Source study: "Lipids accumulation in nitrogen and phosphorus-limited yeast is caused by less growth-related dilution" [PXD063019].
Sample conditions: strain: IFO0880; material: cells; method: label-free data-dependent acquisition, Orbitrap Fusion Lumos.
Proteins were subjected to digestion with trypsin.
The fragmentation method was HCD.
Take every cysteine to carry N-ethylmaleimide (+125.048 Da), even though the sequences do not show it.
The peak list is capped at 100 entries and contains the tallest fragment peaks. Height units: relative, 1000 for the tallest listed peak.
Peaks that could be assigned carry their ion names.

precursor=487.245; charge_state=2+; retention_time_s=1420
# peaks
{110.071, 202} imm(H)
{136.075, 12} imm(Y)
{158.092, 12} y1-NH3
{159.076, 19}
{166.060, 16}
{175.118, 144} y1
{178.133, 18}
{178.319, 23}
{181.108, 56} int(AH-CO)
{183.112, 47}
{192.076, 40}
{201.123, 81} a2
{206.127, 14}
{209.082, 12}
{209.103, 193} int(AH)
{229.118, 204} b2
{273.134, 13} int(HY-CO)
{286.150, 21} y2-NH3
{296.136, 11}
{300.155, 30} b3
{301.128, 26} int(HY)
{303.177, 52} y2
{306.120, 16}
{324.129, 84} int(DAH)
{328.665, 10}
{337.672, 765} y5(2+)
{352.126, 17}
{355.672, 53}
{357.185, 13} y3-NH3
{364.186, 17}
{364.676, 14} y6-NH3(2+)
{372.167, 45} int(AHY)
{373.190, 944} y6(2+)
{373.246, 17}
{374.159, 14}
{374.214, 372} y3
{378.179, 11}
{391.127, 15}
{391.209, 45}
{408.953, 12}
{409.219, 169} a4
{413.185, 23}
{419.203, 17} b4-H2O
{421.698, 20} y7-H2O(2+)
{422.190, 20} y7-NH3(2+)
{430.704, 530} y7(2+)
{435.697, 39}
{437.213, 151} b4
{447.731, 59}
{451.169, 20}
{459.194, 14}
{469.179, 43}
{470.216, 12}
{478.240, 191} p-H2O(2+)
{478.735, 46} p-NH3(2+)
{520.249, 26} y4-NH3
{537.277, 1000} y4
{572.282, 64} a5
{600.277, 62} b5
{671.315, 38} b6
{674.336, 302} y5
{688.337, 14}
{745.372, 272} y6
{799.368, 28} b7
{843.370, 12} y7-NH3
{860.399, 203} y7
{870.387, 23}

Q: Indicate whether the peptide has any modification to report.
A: No reportable modification.

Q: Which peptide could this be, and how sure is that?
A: LDAHYAQR - 0.99

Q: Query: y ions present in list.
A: y1, y2, y3, y4, y5, y6 and y7.

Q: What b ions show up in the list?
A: b2, b3, b4, b5, b6 and b7.

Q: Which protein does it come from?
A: RHTO0S02e10022g1_1 (RHTO0S_02e10022g, A0A061AQP9, Rhodotorula toruloides), residues 27 to 34 (shared; other genes: 2).

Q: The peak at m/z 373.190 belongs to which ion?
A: The ion y6(2+) accounts for m/z 373.190: the last 6 residues (AHYAQR), charge 2+.